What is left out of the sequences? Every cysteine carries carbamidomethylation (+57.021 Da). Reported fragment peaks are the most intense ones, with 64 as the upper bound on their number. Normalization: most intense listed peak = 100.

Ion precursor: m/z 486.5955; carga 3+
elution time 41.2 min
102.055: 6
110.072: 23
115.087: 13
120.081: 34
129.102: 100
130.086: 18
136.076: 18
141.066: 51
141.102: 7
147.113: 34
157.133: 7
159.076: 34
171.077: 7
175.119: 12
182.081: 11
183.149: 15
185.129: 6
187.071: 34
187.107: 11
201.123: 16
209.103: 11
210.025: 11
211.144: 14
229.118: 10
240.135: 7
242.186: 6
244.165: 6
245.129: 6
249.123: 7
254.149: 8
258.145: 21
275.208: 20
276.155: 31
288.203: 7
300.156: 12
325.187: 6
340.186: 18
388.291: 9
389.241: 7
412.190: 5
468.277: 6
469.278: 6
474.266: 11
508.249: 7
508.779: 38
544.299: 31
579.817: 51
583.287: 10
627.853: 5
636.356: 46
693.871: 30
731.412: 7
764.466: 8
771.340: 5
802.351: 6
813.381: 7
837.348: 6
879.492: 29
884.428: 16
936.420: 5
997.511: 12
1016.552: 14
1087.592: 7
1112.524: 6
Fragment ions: 147.113: y1+, 275.208: y2+, 388.291: y3+, 764.466: y6+, 879.492: y7+, 1016.552: y8+, 508.779: y8++, 1087.592: y9+, 544.299: y9++, 579.817: y10++, 636.356: y11++, 693.871: y12++, 187.071: b2+, 300.156: b3+, 129.102: y1-H2O+, 130.086: y1-NH3+, 583.287: b11-H2O++, 159.076: a2+, 157.133: int LA-CO, 185.129: int LA, 201.123: int DL-CO, 209.103: int AH, 229.118: int DL, 242.186: int LK, 249.123: int TF, 110.072: imm(H), 120.081: imm(F)
Proposed sequence: ADLAAHN[+0.9840]QTFLKK
Assignment confidence: 98%
PTMs: deamidation on N7
Chemical formula: C65H104N18O20
Error: -1.9 ppm
Intensity explained: 62%
Cleavages seen: 10 of 12
Organism: Homo sapiens
Neutral mass: 1456.765 Da

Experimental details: The origin of the sample is Homo sapiens. Sample conditions: material: lung tissue; clinical group: adjacent non-malignant lung tissue; method: nanoLC-MS/MS, Q Exactive Plus, data-dependent, label-free. Frag. method: HCD.